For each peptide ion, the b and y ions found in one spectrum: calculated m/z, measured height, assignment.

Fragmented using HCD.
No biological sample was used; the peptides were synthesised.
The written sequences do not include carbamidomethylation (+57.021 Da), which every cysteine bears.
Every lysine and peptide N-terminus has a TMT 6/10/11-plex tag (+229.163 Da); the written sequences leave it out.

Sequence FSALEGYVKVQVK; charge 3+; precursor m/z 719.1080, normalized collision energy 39
376.28 999 y1
377.24 609 b1
464.27 440 b2
475.34 450 y2
530.37 450 y5(2+)
535.31 549 b3
579.90 280 y6(2+)
603.40 709 y3
648.39 410 b4
661.43 130 y7(2+)
689.94 619 y8(2+)
702.47 569 y4
727.43 809 b9(2+)
754.47 250 y9(2+)
776.96 350 b10(2+)
777.43 679 b5
811.01 220 y10(2+)
834.46 340 b6
840.99 410 b11(2+)
846.53 170 y11(2+)
890.04 480 y12(2+)
890.52 579 b12(2+)
997.52 280 b7
1059.73 170 y5
1096.59 140 b8
1158.80 70 y6
1378.88 50 y8

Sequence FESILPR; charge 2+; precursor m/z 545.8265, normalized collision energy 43
175.12 554 y1
272.17 590 y2
377.24 229 b1
385.26 120 y3
498.34 48 y4
506.28 385 b2
585.37 277 y5
593.31 999 b3
706.40 481 b4
714.41 108 y6
819.48 132 b5

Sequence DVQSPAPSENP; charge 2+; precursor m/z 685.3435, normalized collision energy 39
116.07 629 y1
230.11 130 y2
345.20 589 b1
444.27 410 b2
446.19 40 y4
543.24 70 y5
572.32 789 b3
659.36 939 b4
756.41 260 b5
827.45 999 b6
1140.57 70 b9
1254.62 60 b10

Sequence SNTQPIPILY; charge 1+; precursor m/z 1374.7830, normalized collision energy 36
295.17 30 y2
317.20 60 b1
431.25 140 b2
505.30 60 y4
532.29 280 b3
660.35 999 b4
757.40 250 b5
870.49 230 b6
967.54 20 b7
1080.63 20 b8